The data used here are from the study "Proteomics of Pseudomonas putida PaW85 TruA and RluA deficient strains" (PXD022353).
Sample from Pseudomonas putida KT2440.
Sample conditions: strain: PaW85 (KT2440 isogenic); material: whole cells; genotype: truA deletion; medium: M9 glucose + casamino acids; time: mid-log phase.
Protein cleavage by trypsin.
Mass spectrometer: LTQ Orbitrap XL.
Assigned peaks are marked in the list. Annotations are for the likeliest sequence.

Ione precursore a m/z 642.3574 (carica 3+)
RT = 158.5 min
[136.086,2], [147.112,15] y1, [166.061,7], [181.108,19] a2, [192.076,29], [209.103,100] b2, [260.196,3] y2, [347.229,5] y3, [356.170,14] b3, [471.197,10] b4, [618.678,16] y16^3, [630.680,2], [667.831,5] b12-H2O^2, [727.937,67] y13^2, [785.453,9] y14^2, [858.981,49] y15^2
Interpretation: AHFDPNRVQVSTLLSIK
P(correct): 0.90
Modified residues: none
Formula: C86H141N25O25
Theoretical neutral mass: 1924.0530 Da
Error: -1.4 ppm
Cleavages seen: 7 of 16
Measured neutral mass: 1924.050 Da